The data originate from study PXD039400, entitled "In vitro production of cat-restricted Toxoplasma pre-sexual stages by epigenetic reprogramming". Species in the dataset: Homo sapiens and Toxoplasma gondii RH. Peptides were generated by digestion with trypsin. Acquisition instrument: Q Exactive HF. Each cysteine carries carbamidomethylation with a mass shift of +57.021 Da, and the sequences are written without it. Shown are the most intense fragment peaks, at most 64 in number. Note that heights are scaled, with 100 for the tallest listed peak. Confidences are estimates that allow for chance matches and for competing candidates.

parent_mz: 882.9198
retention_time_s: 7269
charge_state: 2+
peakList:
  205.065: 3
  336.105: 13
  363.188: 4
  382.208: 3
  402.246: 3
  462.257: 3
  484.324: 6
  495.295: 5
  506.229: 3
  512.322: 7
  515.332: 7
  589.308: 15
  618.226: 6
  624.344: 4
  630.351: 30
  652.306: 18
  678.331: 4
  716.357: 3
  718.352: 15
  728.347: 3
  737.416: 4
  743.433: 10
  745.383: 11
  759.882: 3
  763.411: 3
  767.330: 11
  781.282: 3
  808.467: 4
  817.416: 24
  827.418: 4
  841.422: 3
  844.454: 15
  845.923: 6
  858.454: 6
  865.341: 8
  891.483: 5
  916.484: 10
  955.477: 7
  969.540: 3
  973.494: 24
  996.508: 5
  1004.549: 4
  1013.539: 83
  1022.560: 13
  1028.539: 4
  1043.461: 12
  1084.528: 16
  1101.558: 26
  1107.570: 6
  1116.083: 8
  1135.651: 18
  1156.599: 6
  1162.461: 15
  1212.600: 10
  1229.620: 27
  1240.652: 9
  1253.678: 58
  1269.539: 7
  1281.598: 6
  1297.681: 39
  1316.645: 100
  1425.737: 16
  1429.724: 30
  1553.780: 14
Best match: M[Oxidation]GMISQQEVDDIVQR (confidence 80%) / MGM[Oxidation]ISQQEVDDIVQR (confidence 20%)
These differ only in where the modification sits.
What each peak is for the leading candidate: 205.065 b2; 336.105 b3; 402.246 y3; 515.332 y4; 630.351 y5; 745.383 y6; 827.418 y7-NH3; 844.454 y7; 955.477 y8-H2O; 973.494 y8; 1084.528 y9-NH3; 1101.558 y9; 1212.600 y10-NH3; 1229.620 y10; 1316.645 y11; 1429.724 y12
Probable co-eluting peptide: KGVNLPGAAVDLPAVSEK/2 at m/z 883.00, with 363.188 y3; 462.257 y4; 512.322 b5; 743.433 y7; 808.467 b9; 858.454 y8; 1022.560 b11; 1135.651 b12; 1253.678 y13